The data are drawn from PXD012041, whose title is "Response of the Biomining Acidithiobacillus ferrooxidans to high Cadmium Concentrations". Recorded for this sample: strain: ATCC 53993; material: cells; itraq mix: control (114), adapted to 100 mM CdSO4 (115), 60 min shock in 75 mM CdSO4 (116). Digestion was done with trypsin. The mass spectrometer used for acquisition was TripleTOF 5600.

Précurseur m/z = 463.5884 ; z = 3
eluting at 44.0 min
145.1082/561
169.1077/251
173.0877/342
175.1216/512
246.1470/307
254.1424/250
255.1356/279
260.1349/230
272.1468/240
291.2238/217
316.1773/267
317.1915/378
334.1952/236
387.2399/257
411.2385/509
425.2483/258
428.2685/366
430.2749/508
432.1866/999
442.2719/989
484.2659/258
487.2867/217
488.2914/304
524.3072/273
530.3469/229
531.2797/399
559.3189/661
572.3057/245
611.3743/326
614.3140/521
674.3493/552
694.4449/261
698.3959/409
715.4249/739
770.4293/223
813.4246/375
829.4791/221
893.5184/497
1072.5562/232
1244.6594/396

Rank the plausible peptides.
(+144.10)-TALEDSSLPRR (high, 99%)

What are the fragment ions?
[(175.1216, "y1"), (428.2685, "y3"), (715.4249, "y6"), (1072.5562, "y9"), (572.3057, "y10(2+)"), (317.1915, "b2"), (430.2749, "b3"), (559.3189, "b4"), (674.3493, "b5"), (411.2385, "y3-NH3"), (698.3959, "y6-NH3"), (813.4246, "y7-NH3"), (145.1082, "intact tag")]

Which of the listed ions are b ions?
b2, b3, b4 and b5.

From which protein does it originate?
Uncharacterized protein (DN052_07885, A0A2W1K320), residues 2 to 12.

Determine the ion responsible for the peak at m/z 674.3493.
m/z: 674.3493 | Ion: b5 | Description: the first 5 residues (TALED), charge 1+

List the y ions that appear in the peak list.
y1, y3, y6, y9 and y10.